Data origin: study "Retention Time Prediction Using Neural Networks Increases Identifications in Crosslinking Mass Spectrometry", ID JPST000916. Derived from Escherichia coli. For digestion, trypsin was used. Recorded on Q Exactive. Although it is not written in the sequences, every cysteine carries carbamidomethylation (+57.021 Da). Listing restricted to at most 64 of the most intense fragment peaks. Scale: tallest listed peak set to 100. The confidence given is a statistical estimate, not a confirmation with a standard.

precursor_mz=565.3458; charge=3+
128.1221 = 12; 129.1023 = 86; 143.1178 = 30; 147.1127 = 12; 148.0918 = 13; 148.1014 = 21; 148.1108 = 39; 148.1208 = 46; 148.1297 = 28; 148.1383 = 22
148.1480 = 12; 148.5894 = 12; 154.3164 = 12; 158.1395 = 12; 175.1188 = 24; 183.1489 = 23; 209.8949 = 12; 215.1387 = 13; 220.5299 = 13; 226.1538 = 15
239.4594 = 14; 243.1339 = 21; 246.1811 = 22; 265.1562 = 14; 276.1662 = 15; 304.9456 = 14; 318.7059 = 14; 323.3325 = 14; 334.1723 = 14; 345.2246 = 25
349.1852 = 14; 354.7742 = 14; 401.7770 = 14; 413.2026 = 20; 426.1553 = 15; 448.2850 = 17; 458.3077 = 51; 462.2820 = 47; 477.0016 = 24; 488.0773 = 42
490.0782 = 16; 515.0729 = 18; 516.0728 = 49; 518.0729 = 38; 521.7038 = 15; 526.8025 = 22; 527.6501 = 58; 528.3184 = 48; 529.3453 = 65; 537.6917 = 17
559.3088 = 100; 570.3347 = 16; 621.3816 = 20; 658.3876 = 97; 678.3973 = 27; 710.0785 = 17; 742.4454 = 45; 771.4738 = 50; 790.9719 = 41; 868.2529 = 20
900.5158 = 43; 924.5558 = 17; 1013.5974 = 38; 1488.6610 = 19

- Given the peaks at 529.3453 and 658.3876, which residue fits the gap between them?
  With a residue mass of 129.0426, glutamate (E) matches the gap of 129.0423.

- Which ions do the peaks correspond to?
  [(175.1188, "y1"), (345.2246, "y3"), (458.3077, "y4"), (529.3453, "y5"), (658.3876, "y6"), (771.4738, "y7"), (900.5158, "y8"), (1013.5974, "y9"), (678.3973, "y12(2+)"), (742.4454, "y13(2+)"), (790.9719, "y14(2+)"), (527.6501, "y14(3+)"), (462.2820, "b8(2+)"), (183.1489, "a2")]

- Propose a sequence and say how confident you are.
  LPKDVKIEIEAIAVR
P(correct): 95%